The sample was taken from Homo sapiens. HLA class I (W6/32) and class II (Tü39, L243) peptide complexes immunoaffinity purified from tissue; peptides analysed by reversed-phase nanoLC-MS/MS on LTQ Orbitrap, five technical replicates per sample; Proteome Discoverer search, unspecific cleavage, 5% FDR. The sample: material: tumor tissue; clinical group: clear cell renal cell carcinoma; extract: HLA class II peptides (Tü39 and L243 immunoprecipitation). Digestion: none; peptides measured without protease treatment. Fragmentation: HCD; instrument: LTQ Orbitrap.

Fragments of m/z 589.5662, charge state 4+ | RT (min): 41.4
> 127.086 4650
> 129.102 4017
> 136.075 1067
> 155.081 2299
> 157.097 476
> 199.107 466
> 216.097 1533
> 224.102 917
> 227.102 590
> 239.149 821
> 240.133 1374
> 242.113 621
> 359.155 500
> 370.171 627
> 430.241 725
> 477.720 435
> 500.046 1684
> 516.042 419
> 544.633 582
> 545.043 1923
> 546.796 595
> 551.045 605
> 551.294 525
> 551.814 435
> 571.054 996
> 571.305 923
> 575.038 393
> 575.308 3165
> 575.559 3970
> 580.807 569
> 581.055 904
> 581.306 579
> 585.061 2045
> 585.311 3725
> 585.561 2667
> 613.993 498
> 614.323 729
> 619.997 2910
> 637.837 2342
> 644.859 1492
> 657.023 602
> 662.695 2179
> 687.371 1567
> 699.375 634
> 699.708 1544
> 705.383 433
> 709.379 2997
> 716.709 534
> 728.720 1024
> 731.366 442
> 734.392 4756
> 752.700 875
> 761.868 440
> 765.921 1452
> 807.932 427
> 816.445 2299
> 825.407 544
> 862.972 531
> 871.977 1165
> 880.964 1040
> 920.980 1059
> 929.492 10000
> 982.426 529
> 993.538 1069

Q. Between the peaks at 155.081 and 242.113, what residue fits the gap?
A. The two peaks differ by 87.032; this matches serine (S), residue mass 87.032.

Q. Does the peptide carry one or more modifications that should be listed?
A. The answer is no.

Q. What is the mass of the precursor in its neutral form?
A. Multiplying (m/z − 1.00728) by 4 gives a neutral mass of 2354.236 Da.

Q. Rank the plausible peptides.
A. GPSQKPETIELRTFQRKPQD
Estimated confidence: 0.99

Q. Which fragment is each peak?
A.
| m/z | ion |
|---|---|
| 359.155 | y3 |
| 644.859 | y10²⁺ |
| 430.241 | y10³⁺ |
| 709.379 | y11²⁺ |
| 765.921 | y12²⁺ |
| 816.445 | y13²⁺ |
| 544.633 | y13³⁺ |
| 880.964 | y14²⁺ |
| 929.492 | y15²⁺ |
| 619.997 | y15³⁺ |
| 993.538 | y16²⁺ |
| 662.695 | y16³⁺ |
| 705.383 | y17³⁺ |
| 734.392 | y18³⁺ |
| 551.045 | y18⁴⁺ |
| 575.308 | y19⁴⁺ |
| 155.081 | b2 |
| 242.113 | b3 |
| 370.171 | b4 |
| 825.407 | b8 |
| 807.932 | y13-NH3²⁺ |
| 920.980 | y15-NH3²⁺ |
| 224.102 | b3-H2O |
| 127.086 | a2 |
| 585.061 | p-H2O⁴⁺ |
| 585.311 | p-NH3⁴⁺ |
| 199.107 | internal PE-CO |
| 216.097 | internal SQ |
| 227.102 | internal PE |
| 551.294 | y18⁴⁺+i |
| 575.559 | y19⁴⁺+i |
| 585.561 | p-NH3⁴⁺+i |